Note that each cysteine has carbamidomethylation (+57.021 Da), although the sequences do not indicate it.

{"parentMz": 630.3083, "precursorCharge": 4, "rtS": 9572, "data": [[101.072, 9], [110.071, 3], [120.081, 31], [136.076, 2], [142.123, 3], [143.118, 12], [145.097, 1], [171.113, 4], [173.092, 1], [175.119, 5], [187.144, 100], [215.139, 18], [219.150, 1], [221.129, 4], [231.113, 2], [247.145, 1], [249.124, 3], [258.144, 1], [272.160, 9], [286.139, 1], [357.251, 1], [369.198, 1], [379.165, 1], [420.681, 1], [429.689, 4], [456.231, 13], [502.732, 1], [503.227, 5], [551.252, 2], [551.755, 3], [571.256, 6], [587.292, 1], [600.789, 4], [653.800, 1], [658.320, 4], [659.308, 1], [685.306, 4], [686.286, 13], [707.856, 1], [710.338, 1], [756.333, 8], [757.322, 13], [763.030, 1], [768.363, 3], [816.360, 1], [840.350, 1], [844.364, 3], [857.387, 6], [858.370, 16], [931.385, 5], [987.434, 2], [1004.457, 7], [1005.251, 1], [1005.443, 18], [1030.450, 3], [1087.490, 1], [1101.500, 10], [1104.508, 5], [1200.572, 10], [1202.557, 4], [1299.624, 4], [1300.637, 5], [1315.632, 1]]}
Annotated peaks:
ion	m/z
y1+	175.12
y3+	369.20
y4+	456.23
y5+	571.26
y6+	686.29
y7+	757.32
y7++	379.17
y8+	858.37
y8++	429.69
y9+	1005.44
y9++	503.23
y10+	1104.51
b2+	215.14
b3+	272.16
b12+	1315.63
b12++	658.32
b13++	707.86
y8-H2O++	420.68
y9-H2O+	987.43
y10-NH3+	1087.49
y22-NH3++	1200.57
a2+	187.14
int(LG-CO)	143.12
int(TA-CO)	145.10
int(LG)	171.11
int(TA)	173.09
int(VF-CO)	219.15
int(FT-CO)	221.13
int(FT-H2O)	231.11
int(VF)	247.15
int(FT)	249.12
int(GIS)	258.14
int(ADV)	286.14
imm(H)	110.07
imm(F)	120.08
Leading candidate: TLGISPFHEFADVVFTAN[Deamidated]DSGHR
Confidence in the match: 95%
Could also be: none close
Modifications: deamidation on N18; Chemical formula: C113H164N30O36; Calculated mass: 2517.1925 Da; Precursor mass error: +4.6 ppm; Explained intensity: 76%; Protein: Transthyretin (Ttr, P07309); Protein positions: 101-123; Organism: Mus musculus; Order not fixed by the main ion series: T1-L2, I4-D12, G21-H22

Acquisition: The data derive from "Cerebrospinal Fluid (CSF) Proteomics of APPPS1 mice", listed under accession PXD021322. Taxonomy: Mus musculus. The study explores proteome changes in the cerebrospinal fluid of APPPS1 transgenic mice, a model of β-amyloidosis, across age and disease. The aim is to relate cerebrospinal fluid protein changes to disease-state microglia signatures. Sample conditions: material: cerebrospinal fluid; time: adult. Proteins were digested with trypsin. Data were collected with HCD fragmentation on Q Exactive.